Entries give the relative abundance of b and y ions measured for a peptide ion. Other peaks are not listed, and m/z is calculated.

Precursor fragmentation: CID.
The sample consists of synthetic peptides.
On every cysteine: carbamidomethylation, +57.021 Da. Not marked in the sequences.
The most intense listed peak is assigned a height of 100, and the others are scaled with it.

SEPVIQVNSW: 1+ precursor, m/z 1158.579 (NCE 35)
406.172: 1 y3
413.203: 2 b4
505.241: 1 y4
526.287: 4 b5
633.299: 12 y5
654.346: 10 b6
746.383: 9 y6
753.414: 30 b7
845.452: 1 y7
867.457: 12 b8
942.504: 100 y8
954.489: 51 b9
1071.547: 1 y9

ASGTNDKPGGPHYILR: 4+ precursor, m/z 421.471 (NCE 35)
159.076: 8 b2
175.119: 1 y1
201.147: 1 y3^2+
216.098: 1 b3
234.475: 1 y5^3+
266.826: 1 y6^3+
282.679: 1 y4^2+
288.203: 1 y2
317.146: 1 b4
337.191: 3 y9^3+
337.659: 3 b7^2+
351.208: 1 y5^2+
373.844: 1 b12^3+
379.889: 2 y10^3+
386.185: 1 b8^2+
399.735: 2 y6^2+
428.199: 1 b13^3+
428.245: 1 y7^2+
431.188: 1 b5
443.207: 1 b10^2+
456.246: 3 y12^3+
456.756: 2 y8^2+
489.928: 3 y13^3+
503.588: 17 b15^3+
505.283: 8 y9^2+
537.946: 100 y15^3+
546.215: 1 b6
560.263: 1 b12^2+
564.350: 1 y4
569.330: 1 y10^2+
626.844: 1 y11^2+
674.310: 1 b7
683.865: 1 y12^2+
701.409: 1 y5
734.389: 1 y13^2+
754.878: 1 b15^2+
771.363: 1 b8
798.462: 1 y6
885.406: 1 b10
912.505: 1 y8
1009.558: 1 y9

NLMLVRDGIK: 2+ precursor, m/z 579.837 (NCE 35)
228.134: 9 b2
260.197: 2 y2
317.218: 25 y3
344.211: 3 y6^2+
359.175: 15 b3
364.218: 1 b6^2+
400.753: 3 y7^2+
421.731: 2 b7^2+
432.245: 7 y4
450.242: 3 b8^2+
466.273: 20 y8^2+
472.259: 7 b4
522.815: 22 y9^2+
571.327: 100 b5
588.346: 11 y5
687.415: 21 y6
727.428: 8 b6
800.499: 28 y7
842.455: 50 b7
899.477: 9 b8
931.539: 30 y8
1012.561: 30 b9
1044.623: 2 y9

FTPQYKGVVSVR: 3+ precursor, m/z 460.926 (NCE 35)
137.597: 1 y2^2+
175.119: 1 y1
230.648: 1 y4^2+
249.123: 12 b2
274.187: 1 y2
280.182: 1 y5^2+
308.692: 1 y6^2+
346.176: 1 b3
361.219: 2 y3
372.740: 1 y7^2+
383.200: 1 b6^2+
454.272: 2 y8^2+
460.288: 1 y4
474.235: 1 b4
510.779: 1 b9^2+
518.301: 1 y9^2+
554.295: 1 b10^2+
559.356: 1 y5
566.827: 100 y10^2+
616.378: 1 y6
617.351: 2 y11^2+
637.298: 1 b5
744.473: 1 y7
765.393: 1 b6
822.414: 1 b7
907.536: 1 y8
921.483: 1 b8

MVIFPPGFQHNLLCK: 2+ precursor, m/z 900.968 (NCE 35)
307.143: 2 y2
344.200: 6 b3
420.228: 2 y3
491.269: 4 b4
530.274: 1 y8^2+
533.312: 2 y4
558.785: 1 y9^2+
588.321: 2 b5
607.311: 5 y10^2+
647.354: 6 y5
655.837: 100 y11^2+
685.374: 1 b6
691.358: 1 b12^2+
729.372: 30 y12^2+
742.396: 1 b7
784.413: 3 y6
785.914: 9 y13^2+
827.915: 3 b14^2+
835.448: 2 y14^2+
889.464: 2 b8
912.472: 2 y7
1017.523: 2 b9
1059.540: 2 y8
1116.562: 3 y9
1154.582: 2 b10
1213.615: 17 y10
1268.625: 1 b11
1310.667: 78 y11
1381.708: 3 b12
1457.736: 6 y12
1494.793: 4 b13
1570.820: 1 y13
1654.823: 1 b14

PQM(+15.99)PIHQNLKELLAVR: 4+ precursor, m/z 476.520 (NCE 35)
173.116: 1 y3^2+
175.119: 20 y1
226.119: 9 b2
229.658: 4 y4^2+
274.187: 11 y2
276.848: 1 y7^3+
286.200: 2 y5^2+
314.543: 2 y8^3+
345.224: 55 y3
350.721: 2 y6^2+
352.557: 1 y9^3+
360.679: 9 b6^2+
373.154: 10 b3
395.243: 3 y10^3+
401.882: 8 b10^3+
424.708: 6 b7^2+
440.930: 21 y11^3+
444.896: 8 b11^3+
458.309: 100 y4
470.207: 12 b4
471.311: 2 y8^2+
481.729: 10 b8^2+
482.590: 9 b12^3+
510.975: 40 y13^3+
520.285: 20 b13^3+
528.332: 8 y9^2+
538.271: 17 b9^2+
559.987: 93 y14^3+
571.393: 28 y5
576.987: 5 b15^3+
583.291: 19 b5
592.362: 18 y10^2+
602.319: 39 b10^2+
602.673: 39 y15^3+
660.891: 27 y11^2+
666.840: 14 b11^2+
700.435: 20 y6
717.433: 3 y12^2+
720.350: 5 b6
723.382: 6 b12^2+
765.959: 7 y13^2+
779.924: 1 b13^2+
815.443: 1 b14^2+
828.530: 1 y7
839.477: 1 y14^2+
848.408: 1 b7
864.977: 1 b15^2+
941.614: 1 y8
962.451: 1 b8
1055.657: 1 y9
1075.535: 1 b9
1320.775: 1 y11

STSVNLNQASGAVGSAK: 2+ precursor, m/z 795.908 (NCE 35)
276.119: 5 b3
305.182: 6 y3
362.203: 36 y4
374.203: 5 y9^2+
375.187: 8 b4
438.233: 6 y10^2+
461.272: 21 y5
489.230: 8 b5
495.254: 7 y11^2+
532.309: 8 y6
551.796: 7 y12^2+
589.330: 30 y7
602.314: 25 b6
658.352: 17 y14^2+
676.362: 44 y8
701.868: 41 y15^2+
716.357: 21 b7
747.400: 46 y9
752.392: 21 y16^2+
844.416: 10 b8
875.458: 32 y10
915.453: 9 b9
989.501: 100 y11
1002.485: 10 b10
1059.506: 6 b11
1102.585: 31 y12
1130.544: 11 b12
1216.628: 65 y13
1229.612: 15 b13
1286.634: 5 b14
1315.696: 9 y14
1373.666: 4 b15
1402.729: 2 y15
1444.703: 10 b16

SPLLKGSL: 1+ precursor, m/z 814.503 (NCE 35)
276.155: 1 y3
298.176: 39 b3
404.250: 43 y4
411.260: 75 b4
517.334: 43 y5
539.355: 66 b5
596.377: 53 b6
630.419: 19 y6
683.409: 100 b7
727.471: 3 y7

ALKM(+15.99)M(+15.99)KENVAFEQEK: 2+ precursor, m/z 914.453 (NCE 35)
276.155: 1 y2
313.223: 1 b3
404.214: 3 y3
460.259: 2 b4
533.257: 7 y4
539.275: 1 b9^2+
607.294: 3 b5
611.309: 1 y10^2+
648.328: 1 b11^2+
680.325: 12 y5
684.827: 2 y11^2+
712.849: 2 b12^2+
735.389: 5 b6
751.362: 16 y6
758.345: 11 y12^2+
776.879: 5 b13^2+
822.392: 12 y13^2+
841.400: 25 b14^2+
850.430: 100 y7
864.432: 5 b7
964.473: 10 y8
978.475: 2 b8
1077.543: 6 b9
1093.516: 9 y9
1148.580: 4 b10
1221.611: 4 y10
1295.649: 5 b11
1368.646: 3 y11
1424.691: 6 b12
1515.682: 3 y12
1552.750: 1 b13
1681.792: 1 b14

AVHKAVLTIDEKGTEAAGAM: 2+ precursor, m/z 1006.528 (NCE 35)
308.172: 3 b3
349.154: 1 y4
420.191: 2 y5
436.267: 6 b4
507.304: 7 b5
540.237: 3 y11^2+
549.234: 4 y6
589.332: 1 b11^2+
606.372: 18 b6
647.303: 1 y13^2+
650.281: 2 y7
653.380: 1 b12^2+
703.845: 1 y14^2+
707.303: 2 y8
719.456: 25 b7
732.414: 2 b14^2+
753.379: 1 y15^2+
796.936: 5 b15^2+
820.504: 16 b8
832.454: 16 b16^2+
835.398: 8 y9
852.945: 3 y17^2+
867.973: 42 b17^2+
896.484: 18 b18^2+
921.475: 16 y18^2+
932.002: 100 b19^2+
933.588: 29 b9
964.440: 29 y10
1048.615: 25 b10
1079.467: 23 y11
1177.658: 8 b11
1192.551: 13 y12
1293.599: 26 y13
1305.753: 11 b12
1362.774: 2 b13
1406.683: 21 y14
1463.822: 3 b14
1505.752: 10 y15
1576.789: 11 y16
1592.864: 5 b15
1663.901: 2 b16
1704.884: 4 y17
1734.938: 1 b17
1791.960: 1 b18
1841.943: 1 y18

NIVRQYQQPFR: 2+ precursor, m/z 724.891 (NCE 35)
228.134: 7 b2
306.185: 1 b5^2+
322.187: 4 y2
327.203: 8 b3
338.182: 1 y5^2+
387.716: 1 b6^2+
419.240: 36 y3
451.746: 2 b7^2+
483.304: 18 b4
483.743: 18 y7^2+
515.775: 5 b8^2+
547.299: 15 y4
561.794: 5 y8^2+
564.301: 2 b9^2+
611.328: 18 y9^2+
611.362: 18 b5
667.870: 6 y10^2+
675.357: 17 y5
774.426: 11 b6
838.421: 28 y6
902.484: 33 b7
966.479: 54 y7
1030.543: 100 b8
1122.580: 2 y8
1127.596: 1 b9
1221.649: 1 y9
1274.664: 30 b10
1334.733: 1 y10

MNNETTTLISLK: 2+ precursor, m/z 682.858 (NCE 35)
246.091: 15 b2
260.197: 4 y2
347.229: 62 y3
360.134: 6 b3
388.250: 1 y7^2+
460.313: 28 y4
489.176: 24 b4
503.295: 1 y9^2+
560.316: 8 y10^2+
573.397: 22 y5
590.224: 9 b5
617.338: 16 y11^2+
674.445: 67 y6
691.272: 1 b6
775.492: 49 y7
792.319: 2 b7
876.540: 100 y8
905.403: 7 b8
1005.583: 32 y9
1018.487: 18 b9
1105.519: 3 b10
1119.626: 59 y10
1218.604: 3 b11
1233.668: 8 y11